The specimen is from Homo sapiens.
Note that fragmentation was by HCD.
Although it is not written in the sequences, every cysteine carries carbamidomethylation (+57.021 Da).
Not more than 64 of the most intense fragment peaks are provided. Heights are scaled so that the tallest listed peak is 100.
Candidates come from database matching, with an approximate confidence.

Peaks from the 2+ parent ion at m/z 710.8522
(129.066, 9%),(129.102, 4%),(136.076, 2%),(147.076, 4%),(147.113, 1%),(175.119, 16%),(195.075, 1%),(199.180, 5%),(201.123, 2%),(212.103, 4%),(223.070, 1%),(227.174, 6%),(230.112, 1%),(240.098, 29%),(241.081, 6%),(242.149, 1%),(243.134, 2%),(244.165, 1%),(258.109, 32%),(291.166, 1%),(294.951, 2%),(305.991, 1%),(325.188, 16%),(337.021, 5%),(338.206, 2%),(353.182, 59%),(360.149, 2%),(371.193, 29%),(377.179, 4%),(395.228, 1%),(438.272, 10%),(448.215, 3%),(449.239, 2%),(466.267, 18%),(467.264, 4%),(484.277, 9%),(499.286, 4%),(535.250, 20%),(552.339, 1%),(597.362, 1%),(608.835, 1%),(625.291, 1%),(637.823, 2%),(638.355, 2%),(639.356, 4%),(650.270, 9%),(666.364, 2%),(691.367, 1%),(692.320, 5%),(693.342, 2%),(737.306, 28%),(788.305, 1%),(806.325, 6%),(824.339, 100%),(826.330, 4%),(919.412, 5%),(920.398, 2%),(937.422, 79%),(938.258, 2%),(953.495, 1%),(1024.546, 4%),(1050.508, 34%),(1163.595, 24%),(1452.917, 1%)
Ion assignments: {"175.12": "y1", "377.18": "y3", "448.22": "y4", "535.25": "y5", "650.27": "y6", "737.31": "y7", "824.34": "y8", "937.42": "y9", "1050.51": "y10", "1163.60": "y11", "258.11": "b2", "371.19": "b3", "484.28": "b4", "597.36": "b5", "360.15": "y3-NH3", "806.33": "y8-H2O", "919.41": "y9-H2O", "920.40": "y9-NH3", "240.10": "b2-H2O", "241.08": "b2-NH3", "353.18": "b3-H2O", "466.27": "b4-H2O", "230.11": "a2", "199.18": "internal-LL-CO", "201.12": "internal-LS", "227.17": "internal-LL", "242.15": "internal-QL"}
Candidate: EQLLLSSDSASDR, confident, 99%
Theoretical neutral mass: 1419.6842 Da; Precursor error: +4.0 ppm; Bond coverage: 10 of 12; Protein match: Rho guanine nucleotide exchange factor 16 (ARHGEF16, Q5VV41)